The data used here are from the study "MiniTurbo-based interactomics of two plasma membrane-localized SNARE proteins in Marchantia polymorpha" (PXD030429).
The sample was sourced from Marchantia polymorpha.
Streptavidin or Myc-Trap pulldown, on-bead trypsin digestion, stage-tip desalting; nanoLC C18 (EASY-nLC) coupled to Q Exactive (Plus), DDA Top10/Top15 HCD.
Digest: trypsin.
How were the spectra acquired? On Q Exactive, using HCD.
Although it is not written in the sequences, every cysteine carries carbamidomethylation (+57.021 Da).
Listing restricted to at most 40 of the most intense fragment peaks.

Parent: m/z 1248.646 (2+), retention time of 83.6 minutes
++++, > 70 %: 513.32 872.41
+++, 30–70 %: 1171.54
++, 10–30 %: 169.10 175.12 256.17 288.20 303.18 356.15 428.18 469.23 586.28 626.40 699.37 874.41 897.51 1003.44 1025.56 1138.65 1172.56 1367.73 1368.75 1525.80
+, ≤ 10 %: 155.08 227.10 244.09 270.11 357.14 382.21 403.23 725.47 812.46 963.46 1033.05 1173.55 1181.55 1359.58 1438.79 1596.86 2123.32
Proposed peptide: AGDSTPEELASATQLQGDVLPIQR, probable, 90%
Modifications: none; Molecular formula: C105H174N30O40; Theoretical neutral mass: 2495.2504 Da; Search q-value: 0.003; Observed mass: 2495.277 Da; Residues whose order the peaks leave open: A1-D3, S4-T5, P6-L9, A10-S11, A12-Q14, G17-D18, P21-I22
Peak labels:
y1	175.12
y2	303.18
y4	513.32
y5	626.40
y6	725.47
y8	897.51
y9	1025.56
y10	1138.65
y13	1438.79
y15	1596.86
y19^2	1033.05
b3	244.09
int. PEE	356.15